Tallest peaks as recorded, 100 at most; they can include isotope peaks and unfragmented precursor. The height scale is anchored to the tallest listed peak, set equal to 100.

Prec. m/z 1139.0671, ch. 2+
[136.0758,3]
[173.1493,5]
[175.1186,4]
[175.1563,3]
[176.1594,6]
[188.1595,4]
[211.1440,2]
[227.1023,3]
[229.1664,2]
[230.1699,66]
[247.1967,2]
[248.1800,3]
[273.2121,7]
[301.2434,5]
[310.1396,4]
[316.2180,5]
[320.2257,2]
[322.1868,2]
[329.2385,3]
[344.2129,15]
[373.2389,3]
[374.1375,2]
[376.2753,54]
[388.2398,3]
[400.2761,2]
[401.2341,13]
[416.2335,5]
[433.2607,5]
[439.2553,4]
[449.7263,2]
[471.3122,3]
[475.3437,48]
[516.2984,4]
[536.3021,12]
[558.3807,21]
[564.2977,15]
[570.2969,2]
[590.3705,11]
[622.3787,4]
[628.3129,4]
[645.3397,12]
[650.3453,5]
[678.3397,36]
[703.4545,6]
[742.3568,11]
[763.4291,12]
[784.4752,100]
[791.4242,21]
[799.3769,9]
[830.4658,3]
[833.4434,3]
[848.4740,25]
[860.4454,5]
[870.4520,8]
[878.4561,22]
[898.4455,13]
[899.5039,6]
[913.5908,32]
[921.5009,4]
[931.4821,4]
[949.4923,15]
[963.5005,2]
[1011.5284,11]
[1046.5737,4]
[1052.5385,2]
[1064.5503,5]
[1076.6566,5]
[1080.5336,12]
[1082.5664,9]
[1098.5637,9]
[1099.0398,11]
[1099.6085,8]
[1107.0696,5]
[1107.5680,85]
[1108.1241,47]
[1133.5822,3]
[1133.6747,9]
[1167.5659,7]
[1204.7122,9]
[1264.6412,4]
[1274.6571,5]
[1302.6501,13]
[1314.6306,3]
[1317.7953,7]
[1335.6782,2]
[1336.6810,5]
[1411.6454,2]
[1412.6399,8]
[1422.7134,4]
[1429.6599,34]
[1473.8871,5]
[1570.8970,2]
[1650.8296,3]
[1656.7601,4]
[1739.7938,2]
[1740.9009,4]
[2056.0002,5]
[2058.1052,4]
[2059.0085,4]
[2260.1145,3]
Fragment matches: 136.0758 Imm-Y, 230.1699 tag ion, 316.2180 a1+, 344.2129 b1+, 373.2389 a2+, 374.1375 int PEM[+15.9949], 376.2753 y1+, 401.2341 b2+, 475.3437 y2+, 536.3021 a3+, 558.3807 y3-CH4SO+, 564.2977 b3+, 622.3787 y3+, 650.3453 a4+, 678.3397 b4+, 763.4291 a5+, 784.4752 y5-CH4SO+, 791.4242 b5+, 830.4658 y5-H2O+, 848.4740 y5+, 860.4454 b6-H2O+, 878.4561 b6+, 899.5039 y6-CH4SO+, 921.5009 a7+, 931.4821 b7-H2O+, 949.4923 b7+, 963.5005 y6+, 1046.5737 y7-CH4SO+, 1052.5385 a8+, 1080.5336 b8+, 1107.0696 p-CH4SO++, 1167.5659 b9+, 1264.6412 y9-CH4SO+, 1314.6306 b10+, 1335.6782 y10-CH4SO+, 1411.6454 b11-H2O+, 1412.6399 b11-NH3+, 1422.7134 y11-CH4SO+, 1429.6599 b11+
Possible identities:
#1 [+229.1629]-NGYNLSAMSFDPEM[+15.9949]VK[+229.1629] [very strong]
Calculated monoisotopic mass: 2276.1223 Da
Precursor error: -1.2 ppm
Intensity explained: 56%
Bonds covered: 14 of 15
Taxon: Staphylococcus aureus
Residues whose order the peaks leave open: P12-E13

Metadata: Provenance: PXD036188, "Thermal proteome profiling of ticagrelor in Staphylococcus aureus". Origin (species): Staphylococcus aureus. Experimental condition: tmt mix: ticagrelor doses and temperatures (2D thermal proteome profiling). The protease here was trypsin. Source instrument: Q Exactive.